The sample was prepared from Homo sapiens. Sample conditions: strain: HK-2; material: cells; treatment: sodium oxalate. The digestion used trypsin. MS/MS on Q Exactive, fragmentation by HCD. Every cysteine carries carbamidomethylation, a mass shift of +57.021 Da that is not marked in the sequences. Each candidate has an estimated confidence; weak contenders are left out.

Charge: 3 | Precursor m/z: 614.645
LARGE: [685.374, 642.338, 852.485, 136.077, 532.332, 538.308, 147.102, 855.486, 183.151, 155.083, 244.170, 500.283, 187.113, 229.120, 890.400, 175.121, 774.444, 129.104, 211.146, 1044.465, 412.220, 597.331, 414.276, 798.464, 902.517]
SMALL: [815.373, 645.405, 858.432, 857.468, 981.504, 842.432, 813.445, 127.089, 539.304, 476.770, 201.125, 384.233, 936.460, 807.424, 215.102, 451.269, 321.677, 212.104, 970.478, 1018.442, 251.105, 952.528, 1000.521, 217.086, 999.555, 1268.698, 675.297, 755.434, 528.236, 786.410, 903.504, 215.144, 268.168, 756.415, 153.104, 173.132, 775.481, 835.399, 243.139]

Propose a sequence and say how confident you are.
GDFHAFSAGPGLFSYIR
Match confidence: firm

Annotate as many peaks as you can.
* 175.12 = y1
* 451.27 = y3
* 538.31 = y4
* 685.37 = y5
* 798.46 = y6
* 855.49 = y7
* 952.53 = y8
* 476.77 = y8^2+
* 528.24 = b5
* 675.30 = b6
* 890.40 = b9
* 1044.47 = b11
* 212.10 = int GPG
* 268.17 = int PGL
* 136.08 = imm(Y)

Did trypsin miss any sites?
No missed sites.